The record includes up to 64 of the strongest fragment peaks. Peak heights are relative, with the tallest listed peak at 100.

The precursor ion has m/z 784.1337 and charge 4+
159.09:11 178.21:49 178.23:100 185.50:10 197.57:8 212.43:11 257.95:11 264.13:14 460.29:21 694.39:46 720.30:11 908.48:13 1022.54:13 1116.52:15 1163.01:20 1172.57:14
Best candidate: QYLAQWLEK[+114.0429]QDWEHAANDVSFATIR [0.60]
Ions assigned:
y_6 694.39
y_4 460.29
y_19^2 1172.57
a_2 264.13
y_9 1022.54
y_8 908.48
imm(W) 159.09

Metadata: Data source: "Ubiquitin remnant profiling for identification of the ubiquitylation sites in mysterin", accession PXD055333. The sample under study is from Homo sapiens. Conditions of this sample: strain: HEK293T; material: cells; extract: K-ε-GG ubiquitin remnant peptide enrichment. Proteins were cut into peptides with trypsin. The instrument in this experiment was Orbitrap Fusion Lumos; ions were fragmented by HCD.